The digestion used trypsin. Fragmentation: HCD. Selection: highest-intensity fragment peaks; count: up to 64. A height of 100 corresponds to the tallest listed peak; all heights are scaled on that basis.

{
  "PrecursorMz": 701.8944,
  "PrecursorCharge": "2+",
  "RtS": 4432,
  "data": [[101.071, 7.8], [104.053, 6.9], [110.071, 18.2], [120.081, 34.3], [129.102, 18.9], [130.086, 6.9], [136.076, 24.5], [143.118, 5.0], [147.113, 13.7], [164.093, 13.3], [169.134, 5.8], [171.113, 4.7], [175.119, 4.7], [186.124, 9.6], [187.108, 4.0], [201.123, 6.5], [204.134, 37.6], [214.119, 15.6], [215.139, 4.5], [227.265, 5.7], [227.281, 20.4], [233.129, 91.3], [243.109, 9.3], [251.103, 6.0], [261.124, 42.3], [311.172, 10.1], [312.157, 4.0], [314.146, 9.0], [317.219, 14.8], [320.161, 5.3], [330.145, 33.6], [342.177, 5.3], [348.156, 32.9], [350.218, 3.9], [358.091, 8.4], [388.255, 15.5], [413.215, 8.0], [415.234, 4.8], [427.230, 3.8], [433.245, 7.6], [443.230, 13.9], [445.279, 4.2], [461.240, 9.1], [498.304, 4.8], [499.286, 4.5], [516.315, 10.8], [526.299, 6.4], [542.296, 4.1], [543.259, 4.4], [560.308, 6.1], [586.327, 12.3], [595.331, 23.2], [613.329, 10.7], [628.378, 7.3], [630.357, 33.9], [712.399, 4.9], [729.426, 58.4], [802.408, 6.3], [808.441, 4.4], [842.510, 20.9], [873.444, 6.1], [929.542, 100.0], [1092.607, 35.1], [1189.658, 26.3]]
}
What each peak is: y1 +K (147.113), y2 +G (204.134), y3 +L (317.219), y4 +A (388.255), y5 +Q (516.315), y6 +N (630.357), y7 +V (729.426), y8 +I (842.510), y9 +S (929.542), y10 +Y (1092.607), y11 +P (1189.658), y11^2 (595.331), b2 +(carb)-GL (214.119), b3 +P (311.172), y1-H2O (129.102), y1-NH3 (130.086), y2-NH3 (187.108), y5-NH3 (499.286), y6-NH3 (613.329), y7-NH3 (712.399), y11-H2O^2 (586.327), b5-H2O (543.259), a2 (186.124), LG-CO internal (143.118), LG internal (171.113), SI internal (201.123), PY-CO internal (233.129), NQ internal (243.109), YS internal (251.103), PY internal (261.124), NQA internal (314.146), PYS-H2O internal (330.145), VNQ internal (342.177), PYS internal (348.156), VNQA internal (413.215), NQAL internal (427.230), LPYS internal (461.240), PYSIV internal (560.308), imm(Q) (101.071), imm(Y) (136.076)
Potential peptides:
* (carb)-GLPYSIVNQALGK (confidence 85%)
Modified residues: carbamylation on the N-terminus | Calculated mass: 1401.7616 Da | Share of listed intensity explained: 80% | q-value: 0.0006 | Order taken from the database: G1-L2